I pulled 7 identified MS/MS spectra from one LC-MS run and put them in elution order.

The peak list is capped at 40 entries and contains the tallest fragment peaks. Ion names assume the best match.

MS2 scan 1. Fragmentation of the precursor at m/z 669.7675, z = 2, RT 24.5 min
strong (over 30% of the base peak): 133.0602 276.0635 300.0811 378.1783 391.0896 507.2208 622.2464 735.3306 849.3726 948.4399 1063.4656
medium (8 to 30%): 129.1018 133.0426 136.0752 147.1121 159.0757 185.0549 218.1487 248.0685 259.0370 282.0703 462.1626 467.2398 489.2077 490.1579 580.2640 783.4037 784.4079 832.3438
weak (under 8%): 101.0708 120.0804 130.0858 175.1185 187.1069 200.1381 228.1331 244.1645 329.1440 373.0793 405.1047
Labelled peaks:
129.1018,y(1)-H2O
130.0858,y(1)-NH3
133.0426,immonium C(cam)
147.1121,y(1)
200.1381,y(2)-H2O
218.1487,y(2)
228.1331,internal NI
248.0685,a(2)
276.0635,b(2)
329.1440,internal DVN
373.0793,b(3)-H2O
378.1783,y(3)
391.0896,b(3)
405.1047,internal DEC[Carbamidomethyl]
462.1626,a(4)
489.2077,y(4)-H2O
490.1579,b(4)
507.2208,y(4)
622.2464,y(5)
735.3306,y(6)
832.3438,y(7)-NH3
849.3726,y(7)
948.4399,y(8)
1063.4656,y(9)
Peptide: DC[Carbamidomethyl]DVNIDEC[Carbamidomethyl]AK (0.99)
Calculated mass: 1337.5228 Da
Protein match: Fibropellin-1-like isoform X1 (LOC116303155, A0A6P8IN81)
Order not shown by the fragments: D1-C2

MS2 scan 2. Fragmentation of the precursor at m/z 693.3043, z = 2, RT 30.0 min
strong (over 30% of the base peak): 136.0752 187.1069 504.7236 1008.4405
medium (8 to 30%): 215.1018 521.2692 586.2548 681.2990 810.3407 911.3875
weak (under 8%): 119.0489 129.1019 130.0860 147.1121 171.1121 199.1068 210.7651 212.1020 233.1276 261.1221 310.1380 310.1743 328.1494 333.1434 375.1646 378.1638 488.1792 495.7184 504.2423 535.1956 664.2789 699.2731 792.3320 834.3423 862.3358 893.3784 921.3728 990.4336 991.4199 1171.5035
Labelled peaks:
129.1019,y(1)-H2O
130.0860,y(1)-NH3
136.0752,immonium Y
147.1121,y(1)
171.1121,internal PT-CO
187.1069,a(2)
199.1068,internal PT
212.1020,internal PN
215.1018,b(2)
233.1276,internal YP-CO
261.1221,internal YP
310.1380,internal PTE-H2O
310.1743,y(2)
328.1494,internal PTE
375.1646,internal PNY
378.1638,b(3)
488.1792,internal PTEC[Carbamidomethyl]
495.7184,y(8)-H2O^2
504.2423,y(4)-NH3
504.7236,y(8)^2
521.2692,y(4)
535.1956,internal C[Carbamidomethyl]PNY
586.2548,y(9)^2
664.2789,y(5)-NH3
681.2990,y(5)
699.2731,internal PTEC[Carbamidomethyl]PN
792.3320,y(6)-H2O
810.3407,y(6)
893.3784,y(7)-H2O
911.3875,y(7)
990.4336,y(8)-H2O
991.4199,y(8)-NH3
1008.4405,y(8)
1171.5035,y(9)
Peptide: DVYPTEC[Carbamidomethyl]PNYK (0.99)
Calculated mass: 1384.5969 Da
Protein match: Metalloendopeptidase (LOC116290089, A0A6P8HBG8)
Location: 517-527
Order not shown by the fragments: D1-V2, P8-N9

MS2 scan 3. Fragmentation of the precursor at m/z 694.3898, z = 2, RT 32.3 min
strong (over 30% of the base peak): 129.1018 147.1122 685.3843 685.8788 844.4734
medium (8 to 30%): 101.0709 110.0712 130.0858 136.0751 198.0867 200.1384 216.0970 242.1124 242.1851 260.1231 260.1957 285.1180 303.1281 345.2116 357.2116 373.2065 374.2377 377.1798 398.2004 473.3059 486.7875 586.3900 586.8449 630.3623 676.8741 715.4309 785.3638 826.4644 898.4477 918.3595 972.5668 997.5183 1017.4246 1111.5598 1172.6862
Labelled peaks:
101.0709,a(1)
129.1018,y(1)-H2O
130.0858,y(1)-NH3
147.1122,y(1)
198.0867,b(2)-H2O
216.0970,b(2)
242.1851,y(2)-H2O
260.1957,y(2)
285.1180,b(3)-H2O
303.1281,b(3)
357.2116,y(3)-NH3
374.2377,y(3)
398.2004,b(4)-H2O
473.3059,y(4)
486.7875,y(8)^2
586.3900,y(5)
586.8449,y(10)^2
630.3623,y(11)^2
685.3843,prec-H2O^2
685.8788,prec-NH3^2
715.4309,y(6)
785.3638,b(7)-NH3
826.4644,y(7)-H2O
844.4734,y(7)
898.4477,b(8)-NH3
972.5668,y(8)
997.5183,b(9)-NH3
1111.5598,b(10)-NH3
1172.6862,y(10)
Peptide: QSSLKEEIVNLK (0.90)
Calculated mass: 1386.7718 Da
Protein match: Rootletin-like isoform X1 (LOC116290534, A0A6P8HCS5)
Location: 721-732
Order not shown by the fragments: none

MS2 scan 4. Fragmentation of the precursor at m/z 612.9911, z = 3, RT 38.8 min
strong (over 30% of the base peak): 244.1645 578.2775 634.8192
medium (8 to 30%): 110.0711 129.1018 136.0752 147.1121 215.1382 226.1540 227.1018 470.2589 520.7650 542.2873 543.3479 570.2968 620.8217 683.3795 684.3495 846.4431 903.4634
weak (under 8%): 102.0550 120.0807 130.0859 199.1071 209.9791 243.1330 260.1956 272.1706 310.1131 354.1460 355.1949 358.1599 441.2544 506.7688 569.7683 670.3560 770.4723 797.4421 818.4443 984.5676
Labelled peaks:
102.0550,immonium E
110.0711,immonium H
129.1018,y(1)-H2O
130.0859,y(1)-NH3
136.0752,immonium Y
147.1121,y(1)
199.1071,internal PE-CO
215.1382,internal EL-CO
226.1540,y(2)-H2O
227.1018,internal PE
243.1330,internal EL
244.1645,y(2)
310.1131,internal GHD
355.1949,y(3)-H2O
441.2544,b(4)
470.2589,y(4)
520.7650,b(9)^2
569.7683,b(10)-NH3^2
570.2968,b(5)
578.2775,b(10)^2
634.8192,b(11)^2
683.3795,b(6)
684.3495,b(12)^2
797.4421,y(7)
818.4443,a(7)
846.4431,b(7)
903.4634,b(8)
Peptide: RGLNELYGHDLVPEPK (0.99)
Calculated mass: 1835.9530 Da
Protein match: Cytochrome c oxidase subunit 5A, mitochondrial (LOC116286447, A0A6P8GZ86)
Location: 59-74
Order not shown by the fragments: R1-N4, P13-E14

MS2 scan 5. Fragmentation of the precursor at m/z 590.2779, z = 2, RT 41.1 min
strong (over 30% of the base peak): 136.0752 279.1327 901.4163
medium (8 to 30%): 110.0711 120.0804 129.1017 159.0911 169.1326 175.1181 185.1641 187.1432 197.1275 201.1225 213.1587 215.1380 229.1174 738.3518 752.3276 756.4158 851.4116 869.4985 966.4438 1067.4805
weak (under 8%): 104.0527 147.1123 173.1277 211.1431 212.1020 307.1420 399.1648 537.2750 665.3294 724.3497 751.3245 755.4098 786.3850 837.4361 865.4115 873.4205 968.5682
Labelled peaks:
136.0752,immonium Y
159.0911,immonium W
279.1327,y(2)
399.1648,internal PDW
738.3518,b(6)
873.4205,a(7)
901.4163,b(7)
Peptide: KPNPDWYPY (0.90)
Calculated mass: 1178.5397 Da
Protein match: Hematopoietic prostaglandin D synthase-like isoform X1 (LOC116306881, A0A6P8J0A8)
Location: 208-216
Order not shown by the fragments: K1-W6, P8-Y9

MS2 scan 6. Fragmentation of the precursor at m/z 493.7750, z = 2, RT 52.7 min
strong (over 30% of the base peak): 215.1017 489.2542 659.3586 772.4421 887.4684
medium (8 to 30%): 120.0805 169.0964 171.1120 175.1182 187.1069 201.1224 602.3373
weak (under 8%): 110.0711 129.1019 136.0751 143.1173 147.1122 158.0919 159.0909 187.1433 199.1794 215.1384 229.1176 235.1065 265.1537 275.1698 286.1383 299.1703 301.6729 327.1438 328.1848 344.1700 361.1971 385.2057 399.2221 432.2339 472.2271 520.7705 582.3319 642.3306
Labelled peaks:
143.1173,internal IG-CO
158.0919,y(1)-NH3
159.0909,immonium W
171.1120,internal IG
175.1182,y(1)
187.1069,a(2)
201.1224,internal DI-CO
215.1017,b(2)
229.1176,internal DI
286.1383,internal DIG
299.1703,internal GLGA
301.6729,y(5)^2
328.1848,b(3)
344.1700,y(2)-NH3
361.1971,y(2)
385.2057,b(4)
399.2221,internal DIGL
432.2339,y(3)
472.2271,y(4)-NH3
489.2542,y(4)
602.3373,y(5)
642.3306,y(6)-NH3
659.3586,y(6)
772.4421,y(7)
887.4684,y(8)
Peptide: VDIGLGAWR (0.99)
Calculated mass: 985.5345 Da
Protein match: Amine oxidase (LOC116296883, A0A6P8HWT9)
Location: 140-148
Order not shown by the fragments: none

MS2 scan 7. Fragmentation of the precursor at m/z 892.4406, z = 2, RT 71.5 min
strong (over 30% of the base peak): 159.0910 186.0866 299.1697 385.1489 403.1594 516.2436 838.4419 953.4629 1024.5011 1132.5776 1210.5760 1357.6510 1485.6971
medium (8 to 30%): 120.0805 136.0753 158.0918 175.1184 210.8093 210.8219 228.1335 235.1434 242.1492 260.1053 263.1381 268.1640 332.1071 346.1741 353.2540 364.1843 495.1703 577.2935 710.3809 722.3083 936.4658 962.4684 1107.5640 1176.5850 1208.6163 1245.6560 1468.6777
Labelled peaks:
120.0805,immonium F
158.0918,a(2)
159.0910,immonium W
175.1184,y(1)
186.0866,b(2)
242.1492,internal LQ
299.1697,b(3)
710.3809,y(6)
838.4419,y(7)
953.4629,y(8)
1024.5011,y(9)
1210.5760,y(10)
1357.6510,y(11)
1468.6777,y(12)-NH3
1485.6971,y(12)
Peptide: NALQFWADQSSLTFR (0.99)
Calculated mass: 1782.8689 Da
Protein match: 50 kDa hatching enzyme-like (LOC116286565, A0A6P8GZR6)
Location: 123-137
Order not shown by the fragments: N1-A2, S10-F14

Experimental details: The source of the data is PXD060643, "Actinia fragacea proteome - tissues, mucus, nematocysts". Sample origin: Actinia fragacea. Conditions of this sample: extract: SDT buffer protein extract, trypsin digest. The protein sample was treated with trypsin for digestion. Instrument for these spectra: Q Exactive HF.